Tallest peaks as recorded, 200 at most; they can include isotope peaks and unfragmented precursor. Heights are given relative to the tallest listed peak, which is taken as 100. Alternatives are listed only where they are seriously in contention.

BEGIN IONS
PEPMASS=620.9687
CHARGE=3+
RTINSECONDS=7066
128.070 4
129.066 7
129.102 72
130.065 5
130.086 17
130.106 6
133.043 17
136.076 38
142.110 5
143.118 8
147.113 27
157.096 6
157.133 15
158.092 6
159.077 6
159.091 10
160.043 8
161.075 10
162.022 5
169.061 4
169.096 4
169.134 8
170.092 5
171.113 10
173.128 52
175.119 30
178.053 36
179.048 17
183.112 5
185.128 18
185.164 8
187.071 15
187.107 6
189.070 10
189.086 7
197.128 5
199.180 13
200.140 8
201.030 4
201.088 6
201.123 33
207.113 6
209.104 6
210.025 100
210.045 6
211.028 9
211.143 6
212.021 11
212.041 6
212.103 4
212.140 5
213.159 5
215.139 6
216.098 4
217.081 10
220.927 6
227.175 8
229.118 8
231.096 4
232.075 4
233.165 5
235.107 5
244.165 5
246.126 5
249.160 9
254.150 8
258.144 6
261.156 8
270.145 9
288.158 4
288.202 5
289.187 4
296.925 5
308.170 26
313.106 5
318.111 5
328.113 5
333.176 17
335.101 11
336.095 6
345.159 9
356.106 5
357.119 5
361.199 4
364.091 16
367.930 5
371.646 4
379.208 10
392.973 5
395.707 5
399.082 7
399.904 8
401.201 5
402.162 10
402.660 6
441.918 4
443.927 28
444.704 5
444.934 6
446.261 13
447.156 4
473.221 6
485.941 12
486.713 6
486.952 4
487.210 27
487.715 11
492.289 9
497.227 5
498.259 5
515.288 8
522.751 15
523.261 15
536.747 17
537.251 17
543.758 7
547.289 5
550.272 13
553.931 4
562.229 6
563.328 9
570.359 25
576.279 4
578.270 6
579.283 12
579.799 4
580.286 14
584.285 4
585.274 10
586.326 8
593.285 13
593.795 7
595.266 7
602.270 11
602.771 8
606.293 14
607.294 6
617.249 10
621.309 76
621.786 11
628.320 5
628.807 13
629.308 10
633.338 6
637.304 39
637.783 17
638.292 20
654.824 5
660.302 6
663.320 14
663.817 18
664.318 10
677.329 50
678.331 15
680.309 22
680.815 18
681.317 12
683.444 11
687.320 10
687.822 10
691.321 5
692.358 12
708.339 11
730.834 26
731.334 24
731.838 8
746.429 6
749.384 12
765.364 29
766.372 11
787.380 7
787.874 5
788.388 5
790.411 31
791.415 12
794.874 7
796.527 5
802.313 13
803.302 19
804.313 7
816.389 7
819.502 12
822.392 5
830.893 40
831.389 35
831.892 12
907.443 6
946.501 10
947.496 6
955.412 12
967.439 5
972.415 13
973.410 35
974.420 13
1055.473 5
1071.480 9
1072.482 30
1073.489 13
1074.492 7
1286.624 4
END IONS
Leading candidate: VAHALAEGLGVIAC[Carbamidomethyl]IGEK and an iron(III) ion in place of three protons (+52.911 Da), position not fixed by the fragments
Probability: 90%
Taxon: Homo sapiens
Peaks accounted for: 129.102: y1-H2O, 130.086: y1-NH3, 130.106: y1-H2O 13C, 133.043: Imm-C(cam), 143.118: a2, 147.113: y1, 171.113: b2, 258.144: y2-H2O, 308.170: b3, 333.176: y3, 361.199: b4-H2O, 379.208: b4, 395.707: y7++, 446.261: y4, 486.713: b10++, 492.289: b5, 563.328: b6, 606.293: y5, 607.294: y5 13C, 660.302: y6-NH3, 677.329: y6, 678.331: y6 13C, 790.411: y7, 791.415: y7 13C, 802.313: b8, 946.501: y9, 947.496: y9 13C, 972.415: b10, 1071.480: b11

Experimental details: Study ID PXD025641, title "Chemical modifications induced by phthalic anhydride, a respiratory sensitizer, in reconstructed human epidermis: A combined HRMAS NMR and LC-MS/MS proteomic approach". Biological source: Homo sapiens. Recorded for this sample: material: reconstructed human epidermis. Enzymatic digestion was performed using trypsin. Data acquired on Q Exactive HF.